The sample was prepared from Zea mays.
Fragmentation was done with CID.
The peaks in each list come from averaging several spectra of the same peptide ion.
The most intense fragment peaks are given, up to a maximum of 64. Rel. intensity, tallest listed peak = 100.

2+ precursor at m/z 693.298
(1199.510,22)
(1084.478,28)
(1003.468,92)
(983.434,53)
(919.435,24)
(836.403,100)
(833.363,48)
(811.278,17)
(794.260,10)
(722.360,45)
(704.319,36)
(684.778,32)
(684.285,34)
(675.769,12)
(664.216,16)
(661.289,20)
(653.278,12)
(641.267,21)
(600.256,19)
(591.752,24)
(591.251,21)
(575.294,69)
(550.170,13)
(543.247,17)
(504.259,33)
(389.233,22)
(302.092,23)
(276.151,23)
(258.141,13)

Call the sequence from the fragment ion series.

With a charge of 2+, the precursor at m/z 693.298 amounts to 1384.581 Da as a neutral molecule.

y ladder (C-terminus first), start = water + proton (19.018):
y2 276.151: +257.133 = a gap consistent with A + W, or E + K, or R + T
y3 389.233: +113.082 = L/I
y4 504.259: +115.026 = D
y5 575.294: +71.035 = A
y6 722.360: +147.066 = F
y7 836.403: +114.043 = N
y8 983.434: +147.031 = M(+15.99)
y9 1084.478: +101.044 = T
y10 1199.510: +115.032 = D
Mass difference, last y ion to MH+: 186.08 = a gap consistent with W, or A + D, or E + G

b ions read from the N-terminal end; the starting point is a proton (1.007):
b 302.092: +301.085 = an unresolved gap
b 550.170: +248.078 = a gap consistent with M(+15.99) + T
b 664.216: +114.046 = N
b 811.278: +147.062 = F

So far the sequence reads [186.08 Da]DTM[Oxidation]NFADL[257.133 Da], with masses in place of the unread parts. Mass does not tell L from I, so L stands for either.

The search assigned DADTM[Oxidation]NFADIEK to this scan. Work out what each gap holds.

186.08: DA, 186.064 by calculation
257.133: EK, 257.138 by calculation
The peptide's calculated mass is 1384.582 Da.

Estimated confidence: 99%
Annotation:
* 276.151 = y2
* 389.233 = y3
* 504.259 = y4
* 575.294 = y5
* 722.360 = y6
* 836.403 = y7
* 983.434 = y8
* 1084.478 = y9
* 1199.510 = y10
* 600.256 = y10++
* 302.092 = b3
* 550.170 = b5
* 664.216 = b6
* 811.278 = b7
* 258.141 = y2-H2O
* 919.435 = y8-CH4SO
* 591.251 = y10-H2O++
* 794.260 = b7-NH3
* 661.289 = parent-CH4SO++
* 684.285 = parent-H2O++
* 684.778 = parent-NH3++
* 591.752 = y10-H2O++ isotope